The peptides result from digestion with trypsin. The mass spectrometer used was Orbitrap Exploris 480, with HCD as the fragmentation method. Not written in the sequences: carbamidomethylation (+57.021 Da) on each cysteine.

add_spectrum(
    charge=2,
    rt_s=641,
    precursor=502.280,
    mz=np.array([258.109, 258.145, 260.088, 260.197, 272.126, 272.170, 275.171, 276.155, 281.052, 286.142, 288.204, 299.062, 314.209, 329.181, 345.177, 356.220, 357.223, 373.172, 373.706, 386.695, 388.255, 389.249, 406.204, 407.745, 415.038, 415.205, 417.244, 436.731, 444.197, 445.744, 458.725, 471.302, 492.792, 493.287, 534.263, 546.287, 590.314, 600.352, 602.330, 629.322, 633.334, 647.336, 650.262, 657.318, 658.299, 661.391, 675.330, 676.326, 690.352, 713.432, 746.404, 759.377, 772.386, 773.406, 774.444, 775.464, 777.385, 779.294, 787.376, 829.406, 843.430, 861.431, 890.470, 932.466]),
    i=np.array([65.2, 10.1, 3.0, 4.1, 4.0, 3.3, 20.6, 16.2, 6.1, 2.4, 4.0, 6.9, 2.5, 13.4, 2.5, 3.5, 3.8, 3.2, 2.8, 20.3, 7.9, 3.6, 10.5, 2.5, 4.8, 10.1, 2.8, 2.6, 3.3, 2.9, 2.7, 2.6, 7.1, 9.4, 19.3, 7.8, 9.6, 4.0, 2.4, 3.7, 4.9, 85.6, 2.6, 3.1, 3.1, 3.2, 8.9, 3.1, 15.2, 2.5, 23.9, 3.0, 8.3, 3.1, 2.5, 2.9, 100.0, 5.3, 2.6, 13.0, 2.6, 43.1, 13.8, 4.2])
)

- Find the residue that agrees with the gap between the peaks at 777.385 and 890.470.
  A residue mass of 113.084, that of leucine or isoleucine (L/I), matches the observed gap of 113.085.

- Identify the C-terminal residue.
  Arginine (R)

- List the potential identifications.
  {"ILSGVQSSGR": "99%"}

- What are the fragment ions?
  777.385 (y8) | 534.263 (y5) | 690.352 (y7) | 890.470 (y9) | 406.204 (y4) | 258.145 (int. LSG) | 633.334 (y6) | 759.377 (y8-H2O) | 445.744 (y9++) | 436.731 (y9-H2O++) | 314.209 (b3)
Likely interfering peptide: AADVGSDIAGK, charge 2, m/z 502.26; its peaks: 258.109 (b3) | 275.171 (y3) | 388.255 (y4) | 590.314 (y6) | 647.336 (y7) | 746.404 (y8) | 861.431 (y9) | 932.466 (y10)